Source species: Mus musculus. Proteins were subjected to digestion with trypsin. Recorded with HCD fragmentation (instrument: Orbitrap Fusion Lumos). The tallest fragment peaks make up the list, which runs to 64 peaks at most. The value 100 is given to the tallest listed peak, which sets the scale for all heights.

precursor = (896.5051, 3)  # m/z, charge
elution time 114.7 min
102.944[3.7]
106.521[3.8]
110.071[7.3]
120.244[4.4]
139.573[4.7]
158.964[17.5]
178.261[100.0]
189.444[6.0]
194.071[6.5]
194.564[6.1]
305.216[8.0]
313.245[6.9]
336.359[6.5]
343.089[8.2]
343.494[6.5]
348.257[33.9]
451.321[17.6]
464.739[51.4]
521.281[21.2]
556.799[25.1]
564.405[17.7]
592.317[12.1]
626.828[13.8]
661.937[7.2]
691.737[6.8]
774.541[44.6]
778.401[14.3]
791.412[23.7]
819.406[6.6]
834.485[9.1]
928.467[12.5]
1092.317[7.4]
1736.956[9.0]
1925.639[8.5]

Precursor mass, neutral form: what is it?
2686.493 Da [(m/z − 1.00728) × 3].

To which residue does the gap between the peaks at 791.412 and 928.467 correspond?
Observed 137.055, residue mass 137.059, matched to histidine (H).

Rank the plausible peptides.
(+304.21)-EDLEHLAASLDGAWTPLLK(+304.21) 99%

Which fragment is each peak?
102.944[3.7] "?"
106.521[3.8] "?"
110.071[7.3] "imm(H)"
120.244[4.4] "?"
139.573[4.7] "?"
158.964[17.5] "?"
178.261[100.0] "?"
189.444[6.0] "?"
194.071[6.5] "?"
194.564[6.1] "?"
305.216[8.0] "whole tag"
313.245[6.9] "?"
336.359[6.5] "?"
343.089[8.2] "?"
343.494[6.5] "?"
348.257[33.9] "?"
451.321[17.6] "y_1"
464.739[51.4] "b_5 2+"
521.281[21.2] "b_6 2+"
556.799[25.1] "b_7 2+"
564.405[17.7] "y_2"
592.317[12.1] "b_8 2+"
626.828[13.8] "b_9-H2O 2+"
661.937[7.2] "?"
691.737[6.8] "?"
774.541[44.6] "y_4"
778.401[14.3] "b_12 2+"
791.412[23.7] "b_4"
819.406[6.6] "?"
834.485[9.1] "?"
928.467[12.5] "b_5"
1092.317[7.4] "?"
1736.956[9.0] "?"
1925.639[8.5] "?"

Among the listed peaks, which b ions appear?
b4, b5, b6, b7, b8 and b12.